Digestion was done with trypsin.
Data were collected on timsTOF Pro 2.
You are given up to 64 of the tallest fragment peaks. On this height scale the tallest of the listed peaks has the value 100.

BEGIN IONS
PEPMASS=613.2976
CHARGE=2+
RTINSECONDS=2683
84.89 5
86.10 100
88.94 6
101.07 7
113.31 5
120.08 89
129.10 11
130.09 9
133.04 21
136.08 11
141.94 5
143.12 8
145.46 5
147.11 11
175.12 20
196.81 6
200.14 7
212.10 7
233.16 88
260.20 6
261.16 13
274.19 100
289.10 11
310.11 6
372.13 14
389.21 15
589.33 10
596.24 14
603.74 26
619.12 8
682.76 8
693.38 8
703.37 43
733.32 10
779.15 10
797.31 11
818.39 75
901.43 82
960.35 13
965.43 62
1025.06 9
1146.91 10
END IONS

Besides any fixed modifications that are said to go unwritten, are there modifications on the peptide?
Yes - oxidation on M3.

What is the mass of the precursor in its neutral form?
The neutral mass is 1224.581 Da, from (m/z − 1.00728) × 2.

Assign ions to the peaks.
86.10 (immonium L/I) | 120.08 (immonium F) | 175.12 (y1) | 233.16 (a2) | 261.16 (b2) | 274.19 (y2) | 389.21 (y3) | 589.33 (y5) | 703.37 (y6) | 818.39 (y7) | 901.43 (y8-CH4SO) | 965.43 (y8)

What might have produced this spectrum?
FLM(+15.99)DNSIDVR
Reliability: 99%

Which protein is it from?
Poly [ADP-ribose] polymerase (GSPATT00033484001, A0BYL4), residues 612 to 621.

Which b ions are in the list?
b2.